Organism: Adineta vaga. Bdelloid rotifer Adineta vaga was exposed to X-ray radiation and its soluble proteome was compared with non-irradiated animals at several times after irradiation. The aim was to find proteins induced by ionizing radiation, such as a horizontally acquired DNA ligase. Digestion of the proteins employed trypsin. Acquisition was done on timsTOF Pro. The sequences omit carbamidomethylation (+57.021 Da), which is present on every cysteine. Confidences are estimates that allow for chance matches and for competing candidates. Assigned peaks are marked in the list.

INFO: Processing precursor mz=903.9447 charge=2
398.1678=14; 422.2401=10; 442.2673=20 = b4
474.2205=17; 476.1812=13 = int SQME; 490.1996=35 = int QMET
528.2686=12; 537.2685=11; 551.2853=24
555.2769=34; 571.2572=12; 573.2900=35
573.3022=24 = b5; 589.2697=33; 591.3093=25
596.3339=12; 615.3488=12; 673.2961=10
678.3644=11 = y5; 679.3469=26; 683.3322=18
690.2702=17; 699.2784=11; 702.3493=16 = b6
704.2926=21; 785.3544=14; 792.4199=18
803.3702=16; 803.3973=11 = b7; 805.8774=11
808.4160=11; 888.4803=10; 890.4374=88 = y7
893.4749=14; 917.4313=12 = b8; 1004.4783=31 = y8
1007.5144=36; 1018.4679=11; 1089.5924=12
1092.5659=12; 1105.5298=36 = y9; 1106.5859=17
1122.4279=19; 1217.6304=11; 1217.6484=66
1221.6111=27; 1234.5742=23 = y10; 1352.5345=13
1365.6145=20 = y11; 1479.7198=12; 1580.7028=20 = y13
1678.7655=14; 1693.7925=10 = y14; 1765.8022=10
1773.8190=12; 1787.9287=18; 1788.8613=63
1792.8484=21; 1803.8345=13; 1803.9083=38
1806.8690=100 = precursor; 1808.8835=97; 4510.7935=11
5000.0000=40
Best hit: ILSQMETNPDFDQLR
Conf.: 99%
PTMs: none | Calculated monoisotopic mass: 1805.8618 Da | Intensity explained: 32% | Cleavages seen: 8 of 14 | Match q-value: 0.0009 | Order taken from the database: S3-Q4, P9-D10, F11-R15